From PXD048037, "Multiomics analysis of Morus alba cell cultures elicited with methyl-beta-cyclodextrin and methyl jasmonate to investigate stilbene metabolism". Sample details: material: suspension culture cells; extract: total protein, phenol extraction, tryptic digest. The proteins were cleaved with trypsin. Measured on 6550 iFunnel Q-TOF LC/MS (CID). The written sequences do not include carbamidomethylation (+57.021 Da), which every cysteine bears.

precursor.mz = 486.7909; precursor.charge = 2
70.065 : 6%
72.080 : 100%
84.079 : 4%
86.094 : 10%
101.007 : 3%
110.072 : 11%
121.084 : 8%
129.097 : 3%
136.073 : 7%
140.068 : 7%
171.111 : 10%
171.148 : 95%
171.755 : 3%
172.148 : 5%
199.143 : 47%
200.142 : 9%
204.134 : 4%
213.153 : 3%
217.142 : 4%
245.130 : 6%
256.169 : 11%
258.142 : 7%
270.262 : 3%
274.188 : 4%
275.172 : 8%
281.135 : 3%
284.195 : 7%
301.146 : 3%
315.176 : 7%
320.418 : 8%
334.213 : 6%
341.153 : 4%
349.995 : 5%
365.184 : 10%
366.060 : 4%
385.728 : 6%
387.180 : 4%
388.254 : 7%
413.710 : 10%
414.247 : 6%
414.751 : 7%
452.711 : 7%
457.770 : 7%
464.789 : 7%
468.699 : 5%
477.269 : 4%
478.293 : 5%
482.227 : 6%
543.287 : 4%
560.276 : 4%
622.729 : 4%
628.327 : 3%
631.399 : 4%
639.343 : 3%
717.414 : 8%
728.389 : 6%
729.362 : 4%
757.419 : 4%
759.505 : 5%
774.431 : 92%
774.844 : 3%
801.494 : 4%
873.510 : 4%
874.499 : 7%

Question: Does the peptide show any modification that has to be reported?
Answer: No, none to report.

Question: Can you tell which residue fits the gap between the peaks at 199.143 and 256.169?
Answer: Here the gap is 57.026, a match for glycine (G) with its residue mass of 57.021.

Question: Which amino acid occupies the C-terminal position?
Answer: K, lysine.

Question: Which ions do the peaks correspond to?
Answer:
ion	m/z
V immonium	72.080
a2	171.148
y7	774.431
b2	199.143
b3	256.169
L/I immonium	86.094
y2	275.172
y6	717.414
y3	388.254
y2-NH3	258.142
y8	873.510
y7-NH3	757.419

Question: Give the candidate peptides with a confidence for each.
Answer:
1) VVGSELIQK: 0.95